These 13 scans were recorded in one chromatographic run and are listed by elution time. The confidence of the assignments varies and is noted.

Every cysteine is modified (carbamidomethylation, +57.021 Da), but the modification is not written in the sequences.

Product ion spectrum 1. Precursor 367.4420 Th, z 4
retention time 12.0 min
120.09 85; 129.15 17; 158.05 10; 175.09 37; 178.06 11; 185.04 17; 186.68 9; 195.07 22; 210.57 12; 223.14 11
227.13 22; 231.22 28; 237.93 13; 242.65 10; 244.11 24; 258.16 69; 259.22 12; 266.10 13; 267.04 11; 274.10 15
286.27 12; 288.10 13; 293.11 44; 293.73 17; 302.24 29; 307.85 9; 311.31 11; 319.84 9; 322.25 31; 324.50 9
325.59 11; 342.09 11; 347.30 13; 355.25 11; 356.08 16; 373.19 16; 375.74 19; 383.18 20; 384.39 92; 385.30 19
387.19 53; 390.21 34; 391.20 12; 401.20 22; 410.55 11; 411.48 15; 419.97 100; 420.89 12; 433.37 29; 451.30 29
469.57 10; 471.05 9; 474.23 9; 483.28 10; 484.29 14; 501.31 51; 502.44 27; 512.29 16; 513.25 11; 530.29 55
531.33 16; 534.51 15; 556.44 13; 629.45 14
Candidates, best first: {"ERDEVAGHELRR": "90%"}
Molecular formula: C59H99N23O21; Intensity explained: 32%; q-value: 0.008
Ions assigned: 419.97 -> y7 2+; 384.39 -> y6 2+; 258.16 -> a2; 530.29 -> b4; 175.09 -> y1; 401.20 -> b3; 531.33 -> b4 iso1; 512.29 -> b9 2+ or b4-H2O; 373.19 -> a3; 629.45 -> b5; 286.27 -> b2; 469.57 -> y8 2+

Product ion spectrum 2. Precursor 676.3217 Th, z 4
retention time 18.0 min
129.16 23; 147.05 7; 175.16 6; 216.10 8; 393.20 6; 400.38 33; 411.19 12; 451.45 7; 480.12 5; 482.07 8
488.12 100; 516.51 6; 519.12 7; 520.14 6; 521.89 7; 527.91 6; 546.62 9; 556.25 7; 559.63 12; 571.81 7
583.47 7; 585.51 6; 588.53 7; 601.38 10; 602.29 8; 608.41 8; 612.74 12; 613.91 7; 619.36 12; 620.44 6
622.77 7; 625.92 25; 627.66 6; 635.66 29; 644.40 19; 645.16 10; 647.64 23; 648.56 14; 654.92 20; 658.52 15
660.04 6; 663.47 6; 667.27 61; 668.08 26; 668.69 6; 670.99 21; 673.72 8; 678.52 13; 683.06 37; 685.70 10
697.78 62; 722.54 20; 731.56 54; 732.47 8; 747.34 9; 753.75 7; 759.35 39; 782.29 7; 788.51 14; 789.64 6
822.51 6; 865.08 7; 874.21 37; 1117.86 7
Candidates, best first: unidentified

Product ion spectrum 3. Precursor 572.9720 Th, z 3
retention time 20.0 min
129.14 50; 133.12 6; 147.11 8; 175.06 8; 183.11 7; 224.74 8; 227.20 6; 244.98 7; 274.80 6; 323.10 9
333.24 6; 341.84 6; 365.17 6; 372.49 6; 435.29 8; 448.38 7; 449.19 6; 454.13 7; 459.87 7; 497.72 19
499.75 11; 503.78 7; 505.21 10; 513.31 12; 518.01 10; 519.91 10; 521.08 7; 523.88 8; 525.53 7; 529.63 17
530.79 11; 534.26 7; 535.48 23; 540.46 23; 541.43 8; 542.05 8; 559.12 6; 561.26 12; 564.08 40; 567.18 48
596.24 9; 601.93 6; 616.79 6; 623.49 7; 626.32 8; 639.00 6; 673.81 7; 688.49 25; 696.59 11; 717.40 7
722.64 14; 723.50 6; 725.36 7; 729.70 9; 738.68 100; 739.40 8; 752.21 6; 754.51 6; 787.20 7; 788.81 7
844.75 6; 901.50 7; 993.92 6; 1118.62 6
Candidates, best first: not identified

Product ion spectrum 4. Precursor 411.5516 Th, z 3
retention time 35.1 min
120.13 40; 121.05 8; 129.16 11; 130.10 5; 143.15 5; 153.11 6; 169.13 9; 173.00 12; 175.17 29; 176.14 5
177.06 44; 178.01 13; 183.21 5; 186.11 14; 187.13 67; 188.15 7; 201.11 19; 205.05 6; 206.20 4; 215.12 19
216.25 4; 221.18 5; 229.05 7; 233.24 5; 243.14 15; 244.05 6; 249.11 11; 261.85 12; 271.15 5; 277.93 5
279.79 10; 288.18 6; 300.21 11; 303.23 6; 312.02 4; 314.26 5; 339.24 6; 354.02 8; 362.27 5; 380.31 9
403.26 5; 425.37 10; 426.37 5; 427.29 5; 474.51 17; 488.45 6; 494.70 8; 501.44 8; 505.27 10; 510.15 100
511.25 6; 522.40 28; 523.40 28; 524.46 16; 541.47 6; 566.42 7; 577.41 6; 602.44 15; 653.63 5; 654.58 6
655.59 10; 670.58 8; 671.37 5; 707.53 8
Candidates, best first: {"AGEIRTMLDAR": "30%", "QMPRASSWIR at M+1": "5%"}
Ions assigned, assuming the first: 175.17 -> y1; 474.51 -> y4; 129.16 -> b2; 380.31 -> b7 2+; 354.02 -> y6 2+; 494.70 -> b9 2+; 488.45 -> y8 2+; 303.23 -> y5 2+

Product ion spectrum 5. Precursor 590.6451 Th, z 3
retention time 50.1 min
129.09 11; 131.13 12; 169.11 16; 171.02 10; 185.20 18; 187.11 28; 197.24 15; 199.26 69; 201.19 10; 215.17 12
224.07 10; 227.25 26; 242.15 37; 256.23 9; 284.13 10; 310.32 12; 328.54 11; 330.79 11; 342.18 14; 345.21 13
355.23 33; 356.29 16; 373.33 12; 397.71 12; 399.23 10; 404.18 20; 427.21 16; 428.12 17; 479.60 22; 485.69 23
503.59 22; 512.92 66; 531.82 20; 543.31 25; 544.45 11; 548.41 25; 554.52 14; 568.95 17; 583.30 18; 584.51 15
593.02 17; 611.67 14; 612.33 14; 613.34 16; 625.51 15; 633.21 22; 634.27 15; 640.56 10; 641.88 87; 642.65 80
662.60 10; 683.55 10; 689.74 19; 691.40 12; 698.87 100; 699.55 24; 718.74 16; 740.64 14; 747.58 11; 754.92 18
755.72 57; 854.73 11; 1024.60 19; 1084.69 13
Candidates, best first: {"LIEATFAPSEAHVGTAR": "70%"}
Ions assigned: 698.87 -> y14-H2O 2+; 199.26 -> a2; 512.92 -> y10 2+; 227.25 -> b2; 548.41 -> y11 2+; 404.18 -> y4; 1024.60 -> y10; 427.21 -> b4; 625.51 -> b12-H2O 2+; 640.56 -> y6

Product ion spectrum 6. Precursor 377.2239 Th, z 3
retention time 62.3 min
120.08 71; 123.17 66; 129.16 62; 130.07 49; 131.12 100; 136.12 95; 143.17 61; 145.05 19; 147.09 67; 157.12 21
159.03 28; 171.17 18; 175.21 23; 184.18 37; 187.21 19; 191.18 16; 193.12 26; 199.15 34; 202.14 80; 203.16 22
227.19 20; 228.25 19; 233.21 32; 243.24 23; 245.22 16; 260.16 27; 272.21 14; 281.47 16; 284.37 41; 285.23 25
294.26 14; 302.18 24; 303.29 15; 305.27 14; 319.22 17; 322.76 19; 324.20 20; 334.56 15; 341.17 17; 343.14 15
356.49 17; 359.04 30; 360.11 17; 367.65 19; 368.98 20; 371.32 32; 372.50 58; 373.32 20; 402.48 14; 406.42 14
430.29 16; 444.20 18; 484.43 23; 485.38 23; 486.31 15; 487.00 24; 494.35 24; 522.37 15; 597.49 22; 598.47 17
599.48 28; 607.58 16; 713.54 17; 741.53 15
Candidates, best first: {"SAIDVRDLLK": "85%"}
Molecular formula: C49H88N14O16; Intensity explained: 22%; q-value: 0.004
Ions assigned: 131.12 -> a2; 147.09 -> y1; 129.16 -> y1-H2O; 372.50 -> y6 2+; 371.32 -> parent-H2O 3+; 159.03 -> b2; 260.16 -> y2; 322.76 -> y5 2+; 272.21 -> b3

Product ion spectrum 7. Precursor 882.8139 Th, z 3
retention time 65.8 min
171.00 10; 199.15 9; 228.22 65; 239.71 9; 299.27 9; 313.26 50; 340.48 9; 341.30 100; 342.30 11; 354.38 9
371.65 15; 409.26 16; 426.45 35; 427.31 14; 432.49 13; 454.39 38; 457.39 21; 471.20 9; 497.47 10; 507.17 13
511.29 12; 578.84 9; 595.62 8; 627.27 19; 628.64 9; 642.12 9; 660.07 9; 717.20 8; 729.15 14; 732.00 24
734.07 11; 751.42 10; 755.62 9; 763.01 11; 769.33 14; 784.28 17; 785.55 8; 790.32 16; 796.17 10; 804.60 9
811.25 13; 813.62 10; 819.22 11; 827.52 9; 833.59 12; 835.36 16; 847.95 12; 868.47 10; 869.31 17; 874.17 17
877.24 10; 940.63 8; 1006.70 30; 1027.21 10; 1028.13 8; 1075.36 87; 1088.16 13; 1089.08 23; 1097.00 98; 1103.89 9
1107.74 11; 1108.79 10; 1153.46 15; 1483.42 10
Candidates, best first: no confident match

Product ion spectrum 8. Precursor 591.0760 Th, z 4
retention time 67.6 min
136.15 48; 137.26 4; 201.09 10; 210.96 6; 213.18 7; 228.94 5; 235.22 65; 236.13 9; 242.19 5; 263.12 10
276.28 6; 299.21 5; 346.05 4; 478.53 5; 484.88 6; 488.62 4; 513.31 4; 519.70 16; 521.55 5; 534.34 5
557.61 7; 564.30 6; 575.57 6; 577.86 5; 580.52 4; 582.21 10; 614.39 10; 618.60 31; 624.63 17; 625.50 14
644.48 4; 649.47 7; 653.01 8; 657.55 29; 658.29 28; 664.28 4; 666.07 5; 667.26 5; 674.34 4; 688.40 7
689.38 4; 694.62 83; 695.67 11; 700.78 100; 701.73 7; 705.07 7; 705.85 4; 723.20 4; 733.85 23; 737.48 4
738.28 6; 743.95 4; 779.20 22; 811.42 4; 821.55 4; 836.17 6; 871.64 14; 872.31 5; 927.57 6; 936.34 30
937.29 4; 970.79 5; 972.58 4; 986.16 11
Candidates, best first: no confident match

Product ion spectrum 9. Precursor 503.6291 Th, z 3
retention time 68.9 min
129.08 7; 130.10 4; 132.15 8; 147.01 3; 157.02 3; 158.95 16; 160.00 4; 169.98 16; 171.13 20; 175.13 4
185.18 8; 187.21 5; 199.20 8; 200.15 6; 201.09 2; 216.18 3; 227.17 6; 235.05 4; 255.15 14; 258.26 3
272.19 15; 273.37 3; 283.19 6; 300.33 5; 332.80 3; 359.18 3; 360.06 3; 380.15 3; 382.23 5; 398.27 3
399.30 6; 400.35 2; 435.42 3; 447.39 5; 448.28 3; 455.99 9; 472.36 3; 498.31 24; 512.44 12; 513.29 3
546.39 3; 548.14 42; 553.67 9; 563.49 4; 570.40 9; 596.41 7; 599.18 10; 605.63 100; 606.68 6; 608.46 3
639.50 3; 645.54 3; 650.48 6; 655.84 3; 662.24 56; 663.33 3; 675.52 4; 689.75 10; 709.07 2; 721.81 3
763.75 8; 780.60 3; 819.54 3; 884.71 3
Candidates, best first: {"WLDALLARPAVQR": "98%"}
Molecular formula: C69H113N21O17; Intensity explained: 49%; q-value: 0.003
Ions assigned: 605.63 -> y11 2+; 662.24 -> y12 2+; 548.14 -> y10 2+; 158.95 -> imm. W; 272.19 -> a2; 512.44 -> y9 2+; 599.18 -> b5; 570.40 -> y5; 455.99 -> y8 2+; 399.30 -> y7 2+; 175.13 -> y1

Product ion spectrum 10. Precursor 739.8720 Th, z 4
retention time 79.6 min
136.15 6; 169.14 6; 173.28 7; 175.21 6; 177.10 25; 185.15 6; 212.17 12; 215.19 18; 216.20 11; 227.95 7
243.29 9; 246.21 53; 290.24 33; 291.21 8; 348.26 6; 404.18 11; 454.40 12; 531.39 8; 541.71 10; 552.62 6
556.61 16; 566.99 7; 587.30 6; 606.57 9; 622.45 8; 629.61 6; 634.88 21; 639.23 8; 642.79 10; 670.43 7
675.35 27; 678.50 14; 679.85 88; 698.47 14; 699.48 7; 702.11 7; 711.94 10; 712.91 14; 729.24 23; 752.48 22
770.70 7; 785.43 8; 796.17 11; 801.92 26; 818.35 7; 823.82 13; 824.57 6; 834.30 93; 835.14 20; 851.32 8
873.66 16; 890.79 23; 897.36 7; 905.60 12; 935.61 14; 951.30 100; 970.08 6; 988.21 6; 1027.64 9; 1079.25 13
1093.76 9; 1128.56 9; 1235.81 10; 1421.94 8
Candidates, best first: unknown

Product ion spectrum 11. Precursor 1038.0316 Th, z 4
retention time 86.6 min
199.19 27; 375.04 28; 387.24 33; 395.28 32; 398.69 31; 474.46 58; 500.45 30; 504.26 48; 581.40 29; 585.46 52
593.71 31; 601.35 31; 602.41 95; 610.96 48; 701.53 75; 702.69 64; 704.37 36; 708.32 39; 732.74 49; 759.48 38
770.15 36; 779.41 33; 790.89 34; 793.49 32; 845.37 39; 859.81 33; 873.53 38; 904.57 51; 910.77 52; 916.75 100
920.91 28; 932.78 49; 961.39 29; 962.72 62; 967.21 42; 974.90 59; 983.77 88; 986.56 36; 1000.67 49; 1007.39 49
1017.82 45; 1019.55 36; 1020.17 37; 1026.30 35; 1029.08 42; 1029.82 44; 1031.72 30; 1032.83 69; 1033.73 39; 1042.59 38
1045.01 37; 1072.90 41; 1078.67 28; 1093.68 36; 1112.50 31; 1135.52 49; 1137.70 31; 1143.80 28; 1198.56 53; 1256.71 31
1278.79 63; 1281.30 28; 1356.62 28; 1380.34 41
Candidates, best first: unidentified

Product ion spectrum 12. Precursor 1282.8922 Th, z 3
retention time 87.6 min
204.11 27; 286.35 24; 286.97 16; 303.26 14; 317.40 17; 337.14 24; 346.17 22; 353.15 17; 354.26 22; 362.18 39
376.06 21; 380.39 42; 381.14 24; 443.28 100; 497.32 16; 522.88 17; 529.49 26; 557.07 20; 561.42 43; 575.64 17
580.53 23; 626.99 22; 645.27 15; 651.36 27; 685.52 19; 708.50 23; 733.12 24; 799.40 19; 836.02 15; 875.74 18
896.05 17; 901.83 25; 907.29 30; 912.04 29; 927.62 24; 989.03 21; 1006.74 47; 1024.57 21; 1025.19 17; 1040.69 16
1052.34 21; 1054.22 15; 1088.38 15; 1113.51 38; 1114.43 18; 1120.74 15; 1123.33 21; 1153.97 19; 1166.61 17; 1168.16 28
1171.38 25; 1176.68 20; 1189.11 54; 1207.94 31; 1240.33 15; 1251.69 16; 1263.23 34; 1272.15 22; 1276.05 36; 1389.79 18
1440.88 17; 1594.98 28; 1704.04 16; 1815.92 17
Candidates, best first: unidentified

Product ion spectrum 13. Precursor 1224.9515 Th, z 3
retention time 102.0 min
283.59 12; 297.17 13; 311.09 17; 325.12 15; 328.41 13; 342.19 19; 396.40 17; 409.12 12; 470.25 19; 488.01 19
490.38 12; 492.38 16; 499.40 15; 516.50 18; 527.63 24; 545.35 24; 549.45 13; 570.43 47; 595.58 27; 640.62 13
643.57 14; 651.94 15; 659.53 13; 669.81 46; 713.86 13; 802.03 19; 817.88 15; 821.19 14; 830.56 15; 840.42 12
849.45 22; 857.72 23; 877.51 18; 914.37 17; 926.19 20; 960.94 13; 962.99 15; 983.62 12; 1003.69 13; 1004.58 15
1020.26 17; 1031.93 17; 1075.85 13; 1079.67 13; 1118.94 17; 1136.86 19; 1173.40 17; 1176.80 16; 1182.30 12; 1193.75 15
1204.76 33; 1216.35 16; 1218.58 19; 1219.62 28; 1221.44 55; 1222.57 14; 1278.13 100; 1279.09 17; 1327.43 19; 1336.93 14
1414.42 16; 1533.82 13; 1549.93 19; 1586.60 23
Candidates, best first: not identified

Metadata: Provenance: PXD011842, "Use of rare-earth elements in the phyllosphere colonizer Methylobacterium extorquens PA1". Biological source: Methylorubrum extorquens PA1. Recorded for this sample: strain: PA1; material: bacterial cells. Protease for the digest: trypsin. How were the spectra acquired? On Orbitrap Fusion, using HCD. The fragment scans are low resolution (about ±0.5 m/z).